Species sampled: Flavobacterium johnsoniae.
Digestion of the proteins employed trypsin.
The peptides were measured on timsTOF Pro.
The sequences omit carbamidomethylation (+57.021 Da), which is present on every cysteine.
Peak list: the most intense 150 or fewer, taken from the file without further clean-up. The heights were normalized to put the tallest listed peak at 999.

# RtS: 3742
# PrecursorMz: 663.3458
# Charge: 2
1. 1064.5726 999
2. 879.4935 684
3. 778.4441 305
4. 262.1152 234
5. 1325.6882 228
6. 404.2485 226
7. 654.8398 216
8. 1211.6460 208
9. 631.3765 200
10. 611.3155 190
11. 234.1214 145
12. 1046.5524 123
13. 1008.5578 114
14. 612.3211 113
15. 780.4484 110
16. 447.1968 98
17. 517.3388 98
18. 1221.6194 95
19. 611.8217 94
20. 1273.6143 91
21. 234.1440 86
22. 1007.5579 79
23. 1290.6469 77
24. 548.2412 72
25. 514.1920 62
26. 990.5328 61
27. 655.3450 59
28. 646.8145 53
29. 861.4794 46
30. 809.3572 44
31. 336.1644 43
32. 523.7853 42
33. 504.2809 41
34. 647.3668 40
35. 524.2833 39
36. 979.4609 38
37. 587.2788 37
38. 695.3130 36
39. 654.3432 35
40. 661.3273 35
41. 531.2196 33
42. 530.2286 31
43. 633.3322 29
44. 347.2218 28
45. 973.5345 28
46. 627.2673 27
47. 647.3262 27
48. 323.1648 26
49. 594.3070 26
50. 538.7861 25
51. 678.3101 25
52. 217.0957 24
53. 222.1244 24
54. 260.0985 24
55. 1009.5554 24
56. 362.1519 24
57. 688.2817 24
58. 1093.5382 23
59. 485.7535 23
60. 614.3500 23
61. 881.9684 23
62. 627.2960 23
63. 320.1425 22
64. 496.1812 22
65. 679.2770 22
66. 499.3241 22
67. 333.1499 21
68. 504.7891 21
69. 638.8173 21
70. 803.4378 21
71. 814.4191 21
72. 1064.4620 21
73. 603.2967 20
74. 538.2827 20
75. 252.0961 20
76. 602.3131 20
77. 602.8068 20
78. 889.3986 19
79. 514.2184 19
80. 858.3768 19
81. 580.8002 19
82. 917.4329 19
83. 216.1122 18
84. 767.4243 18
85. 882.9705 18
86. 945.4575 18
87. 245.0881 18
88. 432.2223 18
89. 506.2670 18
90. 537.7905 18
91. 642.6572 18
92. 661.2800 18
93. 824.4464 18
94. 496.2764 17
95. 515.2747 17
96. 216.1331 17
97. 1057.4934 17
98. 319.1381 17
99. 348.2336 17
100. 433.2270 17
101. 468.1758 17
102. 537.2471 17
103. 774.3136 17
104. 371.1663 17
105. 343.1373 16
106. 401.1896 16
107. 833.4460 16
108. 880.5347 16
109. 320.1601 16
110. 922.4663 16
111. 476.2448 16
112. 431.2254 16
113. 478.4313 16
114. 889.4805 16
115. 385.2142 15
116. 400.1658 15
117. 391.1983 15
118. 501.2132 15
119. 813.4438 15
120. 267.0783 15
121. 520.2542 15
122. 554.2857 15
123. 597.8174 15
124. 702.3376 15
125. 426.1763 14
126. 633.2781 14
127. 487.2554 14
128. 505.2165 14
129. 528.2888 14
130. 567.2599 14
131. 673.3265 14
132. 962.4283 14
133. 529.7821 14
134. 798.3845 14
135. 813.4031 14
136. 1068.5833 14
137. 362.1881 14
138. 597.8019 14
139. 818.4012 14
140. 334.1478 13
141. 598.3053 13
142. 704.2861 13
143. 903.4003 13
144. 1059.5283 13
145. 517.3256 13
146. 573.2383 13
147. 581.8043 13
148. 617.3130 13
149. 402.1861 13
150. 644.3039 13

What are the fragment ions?
y2-H2O: 216.1331
a2: 234.1214
y2: 234.1440
b2-NH3: 245.0881
b2: 262.1152
b3: 319.1381
y4: 404.2485
int. FNIG: 432.2223
b4: 447.1968
y5-H2O: 499.3241
y9^2: 504.2809
y5: 517.3388
a5: 520.2542
y10-H2O^2: 523.7853
y10-H2O^2 13C: 524.2833
b5-H2O: 530.2286
b5-NH3: 531.2196
b5: 548.2412
y11-NH3^2: 597.8174
y6-NH3: 614.3500
y6: 631.3765
prec-H2O^2: 654.3432
prec-NH3^2: 654.8398
prec-NH3^2 13C: 655.3450
b6: 695.3130
y7: 778.4441
b7: 809.3572
y8-H2O: 861.4794
y8: 879.4935
b9-NH3: 962.4283
b9: 979.4609
y9-NH3: 990.5328
y9: 1007.5579
y10-H2O: 1046.5524
y10: 1064.5726
y11: 1211.6460
prec: 1325.6882

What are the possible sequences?
1. NFGQTFNIGISK [almost certain, 99%]